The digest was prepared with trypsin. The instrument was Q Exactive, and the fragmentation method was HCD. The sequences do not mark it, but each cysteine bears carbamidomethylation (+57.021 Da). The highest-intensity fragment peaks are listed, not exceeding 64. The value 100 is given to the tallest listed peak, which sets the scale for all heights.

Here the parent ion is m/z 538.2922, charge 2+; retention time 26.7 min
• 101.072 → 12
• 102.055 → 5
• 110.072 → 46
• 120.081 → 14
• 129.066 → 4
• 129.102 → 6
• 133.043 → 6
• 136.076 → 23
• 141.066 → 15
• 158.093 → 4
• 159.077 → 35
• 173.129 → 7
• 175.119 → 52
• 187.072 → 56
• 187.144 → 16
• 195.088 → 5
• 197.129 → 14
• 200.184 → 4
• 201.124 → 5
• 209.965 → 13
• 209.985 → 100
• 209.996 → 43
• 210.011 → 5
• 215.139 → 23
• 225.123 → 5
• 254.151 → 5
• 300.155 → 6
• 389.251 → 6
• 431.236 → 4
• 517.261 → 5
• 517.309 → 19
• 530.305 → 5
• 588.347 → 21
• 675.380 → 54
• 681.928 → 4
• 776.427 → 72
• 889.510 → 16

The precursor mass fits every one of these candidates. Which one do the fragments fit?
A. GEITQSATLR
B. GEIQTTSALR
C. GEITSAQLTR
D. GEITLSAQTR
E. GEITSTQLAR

GEITSAQLTR, choice C. b and y ions matched: 7 for A, 5 for B, 9 for C, 6 for D and 7 for E.

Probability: 0.99
Peak assignments: y1 (175.119), y3 (389.251), y4 (517.309), y5 (588.347), y6 (675.380), y7 (776.427), y8 (889.510), b2 (187.072), b3 (300.155), y1-NH3 (158.093), a2 (159.077), internal-IT-CO (187.144), internal-IT-H2O (197.129), internal-IT (215.139), immonium Q (101.072), immonium E (102.055)